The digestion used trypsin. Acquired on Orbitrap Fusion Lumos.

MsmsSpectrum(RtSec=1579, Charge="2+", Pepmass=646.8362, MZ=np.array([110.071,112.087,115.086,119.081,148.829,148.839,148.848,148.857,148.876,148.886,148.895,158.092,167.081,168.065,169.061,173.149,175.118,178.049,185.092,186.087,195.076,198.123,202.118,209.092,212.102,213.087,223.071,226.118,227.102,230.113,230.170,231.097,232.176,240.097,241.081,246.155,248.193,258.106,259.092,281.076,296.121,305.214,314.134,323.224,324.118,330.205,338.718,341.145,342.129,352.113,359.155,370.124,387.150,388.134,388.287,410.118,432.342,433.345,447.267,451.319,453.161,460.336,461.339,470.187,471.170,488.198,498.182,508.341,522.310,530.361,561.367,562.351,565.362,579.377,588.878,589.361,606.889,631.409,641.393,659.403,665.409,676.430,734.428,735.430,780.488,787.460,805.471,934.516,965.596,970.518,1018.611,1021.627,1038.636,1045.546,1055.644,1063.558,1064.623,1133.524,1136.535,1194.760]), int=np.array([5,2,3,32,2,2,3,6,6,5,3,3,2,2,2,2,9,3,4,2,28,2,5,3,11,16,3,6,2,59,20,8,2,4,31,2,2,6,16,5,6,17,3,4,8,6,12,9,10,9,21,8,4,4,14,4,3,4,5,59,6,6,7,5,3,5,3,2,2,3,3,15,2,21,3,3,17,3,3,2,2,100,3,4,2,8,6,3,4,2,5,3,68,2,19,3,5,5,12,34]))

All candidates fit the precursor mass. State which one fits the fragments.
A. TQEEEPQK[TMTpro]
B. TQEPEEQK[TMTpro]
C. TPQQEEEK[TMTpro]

A.

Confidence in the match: confident, 99%
Peak annotations: [(676.430, "y3"), (230.113, "b2"), (451.319, "y1"), (359.155, "b3"), (579.377, "y2"), (305.214, "whole tag"), (213.087, "b2-NH3"), (562.351, "y2-NH3"), (212.102, "b2-H2O"), (342.129, "b3-NH3"), (341.145, "b3-H2O"), (370.124, "int EEE-H2O"), (787.460, "y4-H2O"), (805.471, "y4"), (202.118, "a2"), (488.198, "b4"), (470.187, "b4-H2O"), (388.134, "int EEE"), (387.150, "int QEE"), (1063.558, "y6"), (934.516, "y5"), (471.170, "b4-NH3"), (561.367, "y2-H2O"), (1045.546, "y6-H2O"), (659.403, "y3-NH3")]